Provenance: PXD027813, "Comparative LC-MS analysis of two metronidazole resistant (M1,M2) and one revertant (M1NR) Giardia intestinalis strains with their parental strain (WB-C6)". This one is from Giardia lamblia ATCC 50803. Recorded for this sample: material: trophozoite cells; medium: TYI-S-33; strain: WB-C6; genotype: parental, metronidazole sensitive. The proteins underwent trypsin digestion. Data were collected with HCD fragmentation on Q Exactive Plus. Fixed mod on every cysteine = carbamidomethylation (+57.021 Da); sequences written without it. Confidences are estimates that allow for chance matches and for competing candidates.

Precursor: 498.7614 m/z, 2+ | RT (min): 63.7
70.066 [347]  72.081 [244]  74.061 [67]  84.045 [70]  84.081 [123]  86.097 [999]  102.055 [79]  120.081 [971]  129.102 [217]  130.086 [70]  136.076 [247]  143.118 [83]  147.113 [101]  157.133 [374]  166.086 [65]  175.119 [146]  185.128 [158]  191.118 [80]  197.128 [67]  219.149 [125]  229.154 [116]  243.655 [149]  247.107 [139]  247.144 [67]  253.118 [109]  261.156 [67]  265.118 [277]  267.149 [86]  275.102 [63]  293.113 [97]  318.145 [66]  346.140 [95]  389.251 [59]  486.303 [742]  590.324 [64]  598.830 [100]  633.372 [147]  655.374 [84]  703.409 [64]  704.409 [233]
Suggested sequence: EYAFPTIR
Confidence: very high, 99%
Alternative assignments: none close
PTMs: none
Molecular formula: C47H69N11O13
Theoretical neutral mass: 995.5076 Da
Error: +0.6 ppm
Backbone bonds with an ion: 5 of 7
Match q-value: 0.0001
Protein match: Kinase, CMGC GSK (GL50803_0017625, A8BW38)
Protein's organism: Giardia intestinalis
Order not fixed by the main ion series: E1-Y2, T6-I7
Marked peaks:
70.066 [347][imm. P]  72.081 [244][n/a]  74.061 [67][imm. T]  84.045 [70][imm. E-H2O]  84.081 [123][n/a]  86.097 [999][imm. L/I]  102.055 [79][a1]  120.081 [971][imm. F]  129.102 [217][n/a]  130.086 [70][n/a]  136.076 [247][imm. Y]  143.118 [83][n/a]  147.113 [101][n/a]  157.133 [374][n/a]  166.086 [65][n/a]  175.119 [146][y1]  185.128 [158][n/a]  191.118 [80][n/a]  197.128 [67][n/a]  219.149 [125][n/a]  229.154 [116][n/a]  243.655 [149][y4++]  247.107 [139][n/a]  247.144 [67][n/a]  253.118 [109][n/a]  261.156 [67][n/a]  265.118 [277][a2]  267.149 [86][n/a]  275.102 [63][b2-H2O]  293.113 [97][b2]  318.145 [66][n/a]  346.140 [95][b3-H2O]  389.251 [59][y3]  486.303 [742][y4]  590.324 [64][n/a]  598.830 [100][n/a]  633.372 [147][y5]  655.374 [84][n/a]  703.409 [64][n/a]  704.409 [233][y6]